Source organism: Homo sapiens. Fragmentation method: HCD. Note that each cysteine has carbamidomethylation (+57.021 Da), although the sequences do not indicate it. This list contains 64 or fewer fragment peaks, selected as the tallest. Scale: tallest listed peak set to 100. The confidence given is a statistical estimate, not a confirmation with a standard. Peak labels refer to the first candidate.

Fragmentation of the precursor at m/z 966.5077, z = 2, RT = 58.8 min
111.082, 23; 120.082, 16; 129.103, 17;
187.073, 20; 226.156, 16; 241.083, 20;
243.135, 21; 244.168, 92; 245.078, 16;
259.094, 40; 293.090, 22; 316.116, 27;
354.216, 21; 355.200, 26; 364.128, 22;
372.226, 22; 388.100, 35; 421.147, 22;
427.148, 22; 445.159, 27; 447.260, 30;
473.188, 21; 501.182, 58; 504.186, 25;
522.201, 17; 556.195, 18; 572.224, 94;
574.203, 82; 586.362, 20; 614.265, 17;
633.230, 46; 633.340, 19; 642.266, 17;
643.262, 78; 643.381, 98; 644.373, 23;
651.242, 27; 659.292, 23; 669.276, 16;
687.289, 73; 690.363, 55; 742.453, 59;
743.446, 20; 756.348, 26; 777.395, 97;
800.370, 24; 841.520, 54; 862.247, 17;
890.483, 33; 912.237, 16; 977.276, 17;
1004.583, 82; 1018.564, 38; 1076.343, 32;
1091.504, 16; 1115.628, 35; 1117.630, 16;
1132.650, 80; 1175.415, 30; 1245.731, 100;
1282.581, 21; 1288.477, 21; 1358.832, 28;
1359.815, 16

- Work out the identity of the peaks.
  1245.73 → y11+
643.38 → y6+
244.17 → y2+
1004.58 → y9+
574.20 → b5+
1132.65 → y10+
687.29 → b6+
742.45 → y7+
841.52 → y8+
259.09 → internal EE
1115.63 → y10-NH3+
445.16 → b4+
316.12 → b3+
355.20 → y3-NH3+
800.37 → b7+
659.29 → a6+
372.23 → y3+
427.15 → b4-H2O+
354.22 → y3-H2O+
243.14 → internal EI
187.07 → b2+
241.08 → internal EE-H2O
586.36 → y5+
556.20 → b5-H2O+
129.10 → y1-H2O+
245.08 → internal DE
226.16 → y2-H2O+
1091.50 → b9+
669.28 → b6-H2O+

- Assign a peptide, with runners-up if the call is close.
  - ADEEEIIQYVVGTLQPK (0.99)